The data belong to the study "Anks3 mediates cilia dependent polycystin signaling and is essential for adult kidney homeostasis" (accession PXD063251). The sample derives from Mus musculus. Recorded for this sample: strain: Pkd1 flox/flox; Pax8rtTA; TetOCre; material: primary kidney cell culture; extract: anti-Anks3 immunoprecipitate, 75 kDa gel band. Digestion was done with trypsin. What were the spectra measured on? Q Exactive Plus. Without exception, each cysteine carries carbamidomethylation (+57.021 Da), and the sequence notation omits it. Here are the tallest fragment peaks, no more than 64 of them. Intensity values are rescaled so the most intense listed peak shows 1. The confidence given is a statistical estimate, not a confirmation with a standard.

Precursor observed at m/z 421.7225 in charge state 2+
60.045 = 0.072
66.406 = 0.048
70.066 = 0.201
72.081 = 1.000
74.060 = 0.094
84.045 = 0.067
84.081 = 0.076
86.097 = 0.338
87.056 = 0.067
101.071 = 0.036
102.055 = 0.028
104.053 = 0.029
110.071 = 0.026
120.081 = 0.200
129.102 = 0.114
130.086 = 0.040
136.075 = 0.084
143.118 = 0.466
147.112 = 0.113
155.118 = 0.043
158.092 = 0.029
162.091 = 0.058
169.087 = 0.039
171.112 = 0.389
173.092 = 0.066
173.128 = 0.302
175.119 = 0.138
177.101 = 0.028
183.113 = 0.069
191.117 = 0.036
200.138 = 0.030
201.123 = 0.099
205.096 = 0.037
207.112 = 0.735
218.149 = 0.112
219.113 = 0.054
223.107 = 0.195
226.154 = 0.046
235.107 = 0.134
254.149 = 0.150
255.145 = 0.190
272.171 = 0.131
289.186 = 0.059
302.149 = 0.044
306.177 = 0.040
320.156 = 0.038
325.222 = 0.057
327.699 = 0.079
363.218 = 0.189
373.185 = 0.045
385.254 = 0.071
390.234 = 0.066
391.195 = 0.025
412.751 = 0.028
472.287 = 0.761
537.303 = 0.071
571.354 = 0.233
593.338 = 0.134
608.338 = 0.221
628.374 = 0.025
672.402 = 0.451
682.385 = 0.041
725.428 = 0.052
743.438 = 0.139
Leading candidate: SFAFTAAK
Probability correct: 99%
Alternative assignments: nothing close
PTMs: none; Chemical formula: C40H59N9O11; Theoretical neutral mass: 841.4334 Da; Precursor error: -3.5 ppm; Intensity explained: 25%; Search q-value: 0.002
Peak labels:
60.045 = 0.072 "a1"
66.406 = 0.048 "?"
70.066 = 0.201 "?"
72.081 = 1.000 "?"
74.060 = 0.094 "Imm-T"
84.045 = 0.067 "?"
84.081 = 0.076 "Imm-K-NH3"
86.097 = 0.338 "?"
87.056 = 0.067 "?"
101.071 = 0.036 "?"
102.055 = 0.028 "?"
104.053 = 0.029 "?"
110.071 = 0.026 "?"
120.081 = 0.200 "Imm-F"
129.102 = 0.114 "y1-H2O"
130.086 = 0.040 "y1-NH3"
136.075 = 0.084 "?"
143.118 = 0.466 "?"
147.112 = 0.113 "y1"
155.118 = 0.043 "?"
158.092 = 0.029 "?"
162.091 = 0.058 "?"
169.087 = 0.039 "?"
171.112 = 0.389 "?"
173.092 = 0.066 "?"
173.128 = 0.302 "?"
175.119 = 0.138 "?"
177.101 = 0.028 "?"
183.113 = 0.069 "?"
191.117 = 0.036 "?"
200.138 = 0.030 "y2-H2O"
201.123 = 0.099 "y2-NH3"
205.096 = 0.037 "?"
207.112 = 0.735 "a2"
218.149 = 0.112 "y2"
219.113 = 0.054 "?"
223.107 = 0.195 "?"
226.154 = 0.046 "?"
235.107 = 0.134 "b2"
254.149 = 0.150 "?"
255.145 = 0.190 "?"
272.171 = 0.131 "?"
289.186 = 0.059 "y3"
302.149 = 0.044 "?"
306.177 = 0.040 "?"
320.156 = 0.038 "?"
325.222 = 0.057 "?"
327.699 = 0.079 "?"
363.218 = 0.189 "?"
373.185 = 0.045 "?"
385.254 = 0.071 "?"
390.234 = 0.066 "y4"
391.195 = 0.025 "int. AFTA"
412.751 = 0.028 "?"
472.287 = 0.761 "?"
537.303 = 0.071 "y5"
571.354 = 0.233 "?"
593.338 = 0.134 "?"
608.338 = 0.221 "y6"
628.374 = 0.025 "?"
672.402 = 0.451 "?"
682.385 = 0.041 "?"
725.428 = 0.052 "?"
743.438 = 0.139 "?"